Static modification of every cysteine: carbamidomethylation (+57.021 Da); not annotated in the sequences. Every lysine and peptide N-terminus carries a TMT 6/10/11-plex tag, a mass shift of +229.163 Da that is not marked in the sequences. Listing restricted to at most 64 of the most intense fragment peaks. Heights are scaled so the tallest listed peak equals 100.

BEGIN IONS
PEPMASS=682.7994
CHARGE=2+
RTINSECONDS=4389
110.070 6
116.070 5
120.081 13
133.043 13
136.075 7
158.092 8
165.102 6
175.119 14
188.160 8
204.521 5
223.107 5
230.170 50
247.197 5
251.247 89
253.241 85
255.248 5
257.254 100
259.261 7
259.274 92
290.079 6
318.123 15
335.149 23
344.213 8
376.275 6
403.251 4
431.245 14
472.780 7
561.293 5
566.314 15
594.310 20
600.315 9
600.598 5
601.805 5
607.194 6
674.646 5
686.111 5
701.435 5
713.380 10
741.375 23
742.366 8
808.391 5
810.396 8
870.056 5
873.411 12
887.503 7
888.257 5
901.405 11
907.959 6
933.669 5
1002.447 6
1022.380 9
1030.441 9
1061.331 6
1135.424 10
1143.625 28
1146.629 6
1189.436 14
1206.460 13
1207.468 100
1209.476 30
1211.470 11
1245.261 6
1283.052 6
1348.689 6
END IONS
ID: NSYFCECR
Estimated confidence: confident
Modified residues: only the fixed ones | Elemental formula: C54[13C]4H86N15[15N]O18S2 | Theoretical neutral mass: 1363.5852 Da | Precursor mass error: -0.7 ppm | Cleavages seen: 7 of 7 | Protein match: Collagen, type VI, alpha (MGAL_10B022863, A0A8B6H779) | Taxon: Mytilus galloprovincialis | Stretches of unproven order: none
Fragment ions: imm F at 120.081, imm C(cam) at 133.043, imm Y at 136.075, y1-NH3 at 158.092, y1 at 175.119, tag ion at 230.170, y2-NH3 at 318.123, y2 at 335.149, b1 at 344.213, a2 at 403.251, b2 at 431.245, a3 at 566.314, b3 at 594.310, y4-NH3 at 607.194, a4 at 713.380, b4 at 741.375, a5 at 873.411, b5 at 901.405, a6 at 1002.447, b6 at 1030.441

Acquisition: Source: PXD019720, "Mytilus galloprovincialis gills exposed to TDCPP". Species: Mytilus galloprovincialis. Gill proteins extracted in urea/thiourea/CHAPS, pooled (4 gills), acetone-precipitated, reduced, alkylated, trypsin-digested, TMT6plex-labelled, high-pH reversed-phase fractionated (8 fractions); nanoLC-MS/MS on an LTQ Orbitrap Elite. Sample conditions: run type: fraction series; material: gills; mixed conditions: control, solvent control (acetone) and TDCPP 10 µg/L at 7 and 28 days; extract: high pH reversed-phase peptide fraction; fraction: fraction 3. Digestion: trypsin. Run on LTQ Orbitrap Elite.